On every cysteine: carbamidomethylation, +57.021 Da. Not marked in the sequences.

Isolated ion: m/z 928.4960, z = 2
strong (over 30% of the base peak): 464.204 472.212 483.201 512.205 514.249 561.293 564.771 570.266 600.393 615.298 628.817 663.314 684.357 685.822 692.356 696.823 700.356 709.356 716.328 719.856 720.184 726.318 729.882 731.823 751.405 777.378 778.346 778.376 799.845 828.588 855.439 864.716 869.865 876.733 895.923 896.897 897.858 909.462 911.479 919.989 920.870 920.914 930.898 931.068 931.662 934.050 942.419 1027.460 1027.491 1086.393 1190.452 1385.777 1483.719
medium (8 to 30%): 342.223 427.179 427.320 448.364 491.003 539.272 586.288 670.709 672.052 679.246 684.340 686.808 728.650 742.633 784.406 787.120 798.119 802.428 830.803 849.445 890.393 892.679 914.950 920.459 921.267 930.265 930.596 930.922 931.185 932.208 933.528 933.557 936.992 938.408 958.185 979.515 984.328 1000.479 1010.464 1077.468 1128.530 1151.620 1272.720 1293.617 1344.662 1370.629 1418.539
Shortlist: {"GREEIVEDVTQNILLK": 0.90}
Modifications: none | Monoisotopic mass: 1855.0051 Da | Precursor mass error: -14.9 ppm | Share of listed intensity explained: 16% | Backbone bonds with an ion: 8 of 15 | Measured neutral mass: 1854.977 Da | Order taken from the database: G1-E4, I5-V6, E7-V9
Assignments:
y5 600.39
b4 472.21
b6 684.36
b9 1027.49
b9^2+ 514.25
b10 1128.53
b10^2+ 564.77
b12 1370.63
b12^2+ 685.82
b13 1483.72
b15^2+ 855.44
b9-NH3 1010.46
prec-NH3^2+ 919.99

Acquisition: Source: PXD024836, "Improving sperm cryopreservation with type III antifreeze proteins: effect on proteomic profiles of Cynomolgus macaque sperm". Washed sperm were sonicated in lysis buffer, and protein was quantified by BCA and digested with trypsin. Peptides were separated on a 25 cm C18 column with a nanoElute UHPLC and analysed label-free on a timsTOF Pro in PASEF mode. Cleaved with trypsin. The mass spectrometer was timsTOF Pro.